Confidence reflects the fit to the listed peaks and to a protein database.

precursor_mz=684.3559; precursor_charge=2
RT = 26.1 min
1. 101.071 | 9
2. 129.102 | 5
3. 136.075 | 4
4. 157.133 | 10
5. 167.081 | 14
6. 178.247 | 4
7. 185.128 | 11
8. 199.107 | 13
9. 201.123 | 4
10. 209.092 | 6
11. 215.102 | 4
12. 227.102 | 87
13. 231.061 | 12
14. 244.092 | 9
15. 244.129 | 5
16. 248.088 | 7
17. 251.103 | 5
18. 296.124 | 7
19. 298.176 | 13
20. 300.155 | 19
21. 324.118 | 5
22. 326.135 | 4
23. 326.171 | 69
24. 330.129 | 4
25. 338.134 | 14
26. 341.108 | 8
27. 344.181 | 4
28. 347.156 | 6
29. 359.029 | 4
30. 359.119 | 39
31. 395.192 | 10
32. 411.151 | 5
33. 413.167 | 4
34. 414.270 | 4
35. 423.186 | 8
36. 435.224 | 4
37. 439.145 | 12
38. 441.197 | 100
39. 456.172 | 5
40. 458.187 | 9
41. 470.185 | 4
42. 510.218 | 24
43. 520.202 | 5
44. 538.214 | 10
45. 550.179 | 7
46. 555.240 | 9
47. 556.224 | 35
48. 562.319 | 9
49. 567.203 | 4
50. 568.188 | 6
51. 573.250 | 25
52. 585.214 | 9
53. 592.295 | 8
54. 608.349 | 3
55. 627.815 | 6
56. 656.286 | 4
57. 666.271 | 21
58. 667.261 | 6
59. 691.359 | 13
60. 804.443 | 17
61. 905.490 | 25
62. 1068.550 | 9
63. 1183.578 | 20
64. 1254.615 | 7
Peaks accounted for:
y5	562.32
y6 +E	691.36
y7 +I	804.44
y8 +T	905.49
y9 +Y	1068.55
y10 +D	1183.58
y10^2	592.30
y11 +A	1254.62
y11^2	627.82
b2 +LA	185.13
b3 +D	300.16
y1-H2O	129.10
a2	157.13
Y immonium	136.08
Peptide: LADYTIESEAKK
P(correct): 0.99
Mods: none
Elemental formula: C60H98N14O22
Theoretical neutral mass: 1366.6980 Da
Mass error: -0.6 ppm
Share of listed intensity explained: 19%
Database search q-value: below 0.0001
Precursor neutral mass: 1366.697 Da

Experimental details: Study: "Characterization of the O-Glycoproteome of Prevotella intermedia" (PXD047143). Taxonomy: Prevotella intermedia ATCC 25611 = DSM 20706. Recorded for this sample: strain: ATCC 25611. The digesting enzyme was trypsin. Mass spectrometer: Orbitrap Fusion Lumos.